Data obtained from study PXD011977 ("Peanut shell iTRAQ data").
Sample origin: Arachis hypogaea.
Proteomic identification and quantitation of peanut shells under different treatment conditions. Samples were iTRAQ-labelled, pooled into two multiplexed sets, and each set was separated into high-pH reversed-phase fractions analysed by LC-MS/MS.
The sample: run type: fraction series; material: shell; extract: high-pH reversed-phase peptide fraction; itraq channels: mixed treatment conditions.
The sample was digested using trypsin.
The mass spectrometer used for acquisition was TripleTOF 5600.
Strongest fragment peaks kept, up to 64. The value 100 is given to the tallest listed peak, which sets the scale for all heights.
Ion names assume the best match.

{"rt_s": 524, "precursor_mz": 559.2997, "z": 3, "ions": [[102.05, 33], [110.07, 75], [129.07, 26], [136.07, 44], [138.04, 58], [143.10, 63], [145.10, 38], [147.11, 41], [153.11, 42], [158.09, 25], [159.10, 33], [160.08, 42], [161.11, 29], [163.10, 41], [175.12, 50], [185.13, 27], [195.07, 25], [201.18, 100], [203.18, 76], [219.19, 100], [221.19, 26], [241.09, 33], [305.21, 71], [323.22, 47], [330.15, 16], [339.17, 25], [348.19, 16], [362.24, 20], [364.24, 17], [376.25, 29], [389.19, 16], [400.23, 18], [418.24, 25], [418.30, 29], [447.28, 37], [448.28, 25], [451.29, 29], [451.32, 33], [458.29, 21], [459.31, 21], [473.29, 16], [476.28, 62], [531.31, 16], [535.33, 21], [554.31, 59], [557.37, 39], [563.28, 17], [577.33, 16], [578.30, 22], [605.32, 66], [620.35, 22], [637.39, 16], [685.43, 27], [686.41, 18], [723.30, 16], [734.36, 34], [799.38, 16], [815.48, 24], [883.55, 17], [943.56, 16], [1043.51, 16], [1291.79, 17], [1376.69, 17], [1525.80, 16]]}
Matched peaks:
175.12: y1
362.24: b1
448.28: a2
476.28: b2
557.37: y5
577.33: a3
605.32: b3
685.43: y6
734.36: b4
Sequences that fit:
* (itraq8)-GNEEQEQVVIAR - 99%
Modified residues: an iTRAQ 8-plex tag on the N-terminus
Molecular formula: C63[13C]7H118N21[15N]O25
Monoisotopic mass: 1674.8844 Da
Precursor mass error: -4.2 ppm
Share of listed intensity explained: 16%
Backbone bonds with an ion: 7 of 11
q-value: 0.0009
Observed mass: 1674.877 Da
Stretches of unproven order: Q5-E6, V8-A11